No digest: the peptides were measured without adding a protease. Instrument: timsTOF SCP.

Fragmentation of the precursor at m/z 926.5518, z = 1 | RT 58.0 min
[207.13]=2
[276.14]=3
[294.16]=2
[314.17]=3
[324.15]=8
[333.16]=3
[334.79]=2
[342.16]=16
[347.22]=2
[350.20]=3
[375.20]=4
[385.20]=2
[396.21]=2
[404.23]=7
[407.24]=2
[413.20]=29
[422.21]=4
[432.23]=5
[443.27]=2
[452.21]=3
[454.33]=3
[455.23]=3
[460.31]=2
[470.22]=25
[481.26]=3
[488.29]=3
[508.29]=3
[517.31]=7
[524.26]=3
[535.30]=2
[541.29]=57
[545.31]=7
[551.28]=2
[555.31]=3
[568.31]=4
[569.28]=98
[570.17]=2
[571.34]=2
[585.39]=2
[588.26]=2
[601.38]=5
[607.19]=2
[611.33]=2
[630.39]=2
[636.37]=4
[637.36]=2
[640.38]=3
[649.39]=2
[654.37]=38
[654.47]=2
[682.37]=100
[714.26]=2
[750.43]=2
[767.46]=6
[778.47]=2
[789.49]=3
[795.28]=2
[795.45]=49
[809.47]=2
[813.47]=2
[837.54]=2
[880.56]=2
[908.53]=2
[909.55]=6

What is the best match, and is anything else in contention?
HGFAGVILI
Probability: 99%

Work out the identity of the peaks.
y8 (789.49); b3 (342.16); b4 (413.20); b5 (470.22); b6 (569.28); b7 (682.37); b8 (795.45); b6-H2O (551.28); a4 (385.20); a6 (541.29); a7 (654.37); a8 (767.46); prec-H2O (908.53); int GFA (276.14); int GFAG (333.16); int FAGV (375.20)

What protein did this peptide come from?
F-actin-capping protein subunit beta (CAPZB, P47756), residues 126 to 134.

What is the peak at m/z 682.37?
m/z 682.37, ion b7, the first 7 residues (HGFAGVI), charge 1+.

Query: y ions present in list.
y8.

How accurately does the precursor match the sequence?
The computed m/z is 926.5458; the error is therefore +6.5 ppm.